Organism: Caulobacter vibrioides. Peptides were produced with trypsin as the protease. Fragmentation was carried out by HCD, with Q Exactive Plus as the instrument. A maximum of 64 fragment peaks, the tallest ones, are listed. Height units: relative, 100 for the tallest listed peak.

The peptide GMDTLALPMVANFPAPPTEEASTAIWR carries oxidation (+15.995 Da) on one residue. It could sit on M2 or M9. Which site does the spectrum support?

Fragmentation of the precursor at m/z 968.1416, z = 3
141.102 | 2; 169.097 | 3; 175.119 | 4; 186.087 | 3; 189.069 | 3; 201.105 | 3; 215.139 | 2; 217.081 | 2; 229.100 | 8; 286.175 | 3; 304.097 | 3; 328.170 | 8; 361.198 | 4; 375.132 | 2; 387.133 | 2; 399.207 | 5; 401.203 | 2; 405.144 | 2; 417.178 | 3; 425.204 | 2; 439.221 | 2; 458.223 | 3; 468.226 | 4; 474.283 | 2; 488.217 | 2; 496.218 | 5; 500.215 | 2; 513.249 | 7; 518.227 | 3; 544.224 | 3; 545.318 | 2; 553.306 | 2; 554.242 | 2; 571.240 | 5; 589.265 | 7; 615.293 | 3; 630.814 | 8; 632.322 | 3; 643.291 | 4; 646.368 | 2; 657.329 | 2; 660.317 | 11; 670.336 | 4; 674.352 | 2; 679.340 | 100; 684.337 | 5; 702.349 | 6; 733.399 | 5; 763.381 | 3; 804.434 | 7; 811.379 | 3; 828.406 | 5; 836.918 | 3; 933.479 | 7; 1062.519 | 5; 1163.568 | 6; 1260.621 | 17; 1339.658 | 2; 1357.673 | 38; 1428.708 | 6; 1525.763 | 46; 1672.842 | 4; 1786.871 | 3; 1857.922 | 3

Result: site M9, GMDTLALPM[+15.9949]VANFPAPPTEEASTAIWR. Modification at M9 explains b5 at 518.227, b6 at 589.265 and b7 at 702.349; modification at M2 does not.

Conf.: 0.99
Assignments: int PA-CO = 141.10; int PA = 169.10; y1 = 175.12; int AN = 186.09; b2 = 189.07; int TL = 215.14; int DT = 217.08; int TLA = 286.18; b3 = 304.10; y2 = 361.20; b4-H2O = 387.13; int DTLA = 401.20; b4 = 405.14; int PPTE = 425.20; y3 = 474.28; b5-H2O = 500.22; b5 = 518.23; y4 = 545.32; int PPTEE = 554.24; b6 = 589.27; y11²⁺ = 630.81; y5 = 646.37; y12-H2O²⁺ = 670.34; a7 = 674.35; y12²⁺ = 679.34; b7-H2O = 684.34; b7 = 702.35; y6 = 733.40; y14²⁺ = 763.38; y7 = 804.43; y15-NH3²⁺ = 828.41; y15²⁺ = 836.92; y8 = 933.48; y9 = 1062.52; y10 = 1163.57; y11 = 1260.62; y12-H2O = 1339.66; y12 = 1357.67; y13 = 1428.71; y14 = 1525.76; y15 = 1672.84; y16 = 1786.87; y17 = 1857.92